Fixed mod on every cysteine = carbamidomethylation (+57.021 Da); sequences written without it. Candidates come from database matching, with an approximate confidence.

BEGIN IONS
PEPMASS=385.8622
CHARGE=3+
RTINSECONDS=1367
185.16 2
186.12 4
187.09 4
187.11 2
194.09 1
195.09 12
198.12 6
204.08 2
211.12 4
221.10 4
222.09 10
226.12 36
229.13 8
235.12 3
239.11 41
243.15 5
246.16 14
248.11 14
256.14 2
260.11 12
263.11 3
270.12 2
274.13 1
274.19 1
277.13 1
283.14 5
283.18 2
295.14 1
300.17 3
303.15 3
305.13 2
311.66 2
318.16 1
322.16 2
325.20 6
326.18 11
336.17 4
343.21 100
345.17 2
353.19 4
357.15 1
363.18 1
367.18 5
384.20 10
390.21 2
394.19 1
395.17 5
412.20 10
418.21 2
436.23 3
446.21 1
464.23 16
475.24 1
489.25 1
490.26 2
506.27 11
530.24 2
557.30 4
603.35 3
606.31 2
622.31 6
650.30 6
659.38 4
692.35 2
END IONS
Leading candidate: THPQWYPAR - 0.99
Mods: none; Elemental formula: C54H74N16O13; Calculated mass: 1154.5621 Da; Error: +2.3 ppm; Bond coverage: 6 of 8; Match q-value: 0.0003; Source protein: Very-long-chain enoyl-CoA reductase (TECR, Q9NZ01); Measured neutral mass: 1154.565 Da; Stretches of unproven order: T1-H2, A8-R9
Annotated peaks: y3 at 343.21, b2 at 239.11, int PQ at 226.12, b4 at 464.23, y2 at 246.16, y4 at 506.27, y3-NH3 at 326.18, int PQW at 412.20, y2-NH3 at 229.13, a5 at 622.31, b5 at 650.30, y3-H2O at 325.20, int PQ-CO at 198.12, b3 at 336.17, b2-H2O at 221.10, a2 at 211.12, a4 at 436.23, int HP at 235.12, y5 at 692.35, b3-H2O at 318.16, y4-NH3 at 489.25, int HPQ at 363.18

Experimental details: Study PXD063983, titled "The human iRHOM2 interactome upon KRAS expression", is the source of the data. Taxonomy: Homo sapiens. Recorded for this sample: material: cells (anti-HA immunoprecipitate); genotype: HA-iRhom2 wild type; treatment: KRAS G12V expression; medium: DMEM high glucose with 10% FBS; extract: anti-HA pull-down, on-bead tryptic digest. Proteins were digested with trypsin. Spectra were recorded on Q Exactive using HCD fragmentation.